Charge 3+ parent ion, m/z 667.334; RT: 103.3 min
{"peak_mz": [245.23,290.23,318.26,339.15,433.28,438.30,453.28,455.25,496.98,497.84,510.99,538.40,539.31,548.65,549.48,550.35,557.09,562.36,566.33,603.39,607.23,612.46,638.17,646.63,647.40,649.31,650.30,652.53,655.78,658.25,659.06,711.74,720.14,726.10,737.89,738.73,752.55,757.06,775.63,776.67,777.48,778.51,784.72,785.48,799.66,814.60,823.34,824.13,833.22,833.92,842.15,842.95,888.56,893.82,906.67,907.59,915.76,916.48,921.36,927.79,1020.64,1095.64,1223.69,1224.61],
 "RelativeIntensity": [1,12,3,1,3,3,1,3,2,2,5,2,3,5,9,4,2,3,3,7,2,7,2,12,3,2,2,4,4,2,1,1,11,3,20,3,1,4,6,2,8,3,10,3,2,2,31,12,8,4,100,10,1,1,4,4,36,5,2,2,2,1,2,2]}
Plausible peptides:
* (+57.02)-LFDEFRETQINFQQK: 85%
* something unlisted: 15%
PTMs: carbamidomethylation on the N-terminus
Chemical formula: C90H134N24O28
Cleavages seen: 8 of 14
Source protein: UPF0342 protein NWMN_1737 (NWMN_1737, A6QI27)
Residues: 41-55
Species: Staphylococcus aureus
Residues the ladder does not order: R6-Q9, I10-N11, Q13-K15
Explained peaks:
m/z 842.15: y13++
m/z 915.76: y14++
m/z 646.63: y10++
m/z 290.23: a2
m/z 720.14: y11++
m/z 784.72: y12++
m/z 777.48: y6
m/z 612.46: b9++
m/z 318.26: b2
m/z 778.51: y6 13C
m/z 726.10: b11++
m/z 562.36: b4
m/z 799.66: b12++

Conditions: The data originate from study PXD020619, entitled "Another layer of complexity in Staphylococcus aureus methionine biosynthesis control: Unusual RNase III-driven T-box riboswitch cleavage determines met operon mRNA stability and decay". The sample originates from Staphylococcus aureus subsp. aureus str. Newman. The sample: strain: Newman; material: cells; medium: chemically defined medium without methionine; treatment: methionine addition after methionine deprivation; dose: 10 mM methionine; time: 60 min after methionine addition; method: Orbitrap Elite, label-free. Proteolysis was carried out with trypsin. Precursor fragmentation: CID. Fragment masses are of low resolution, good to about 0.5 m/z.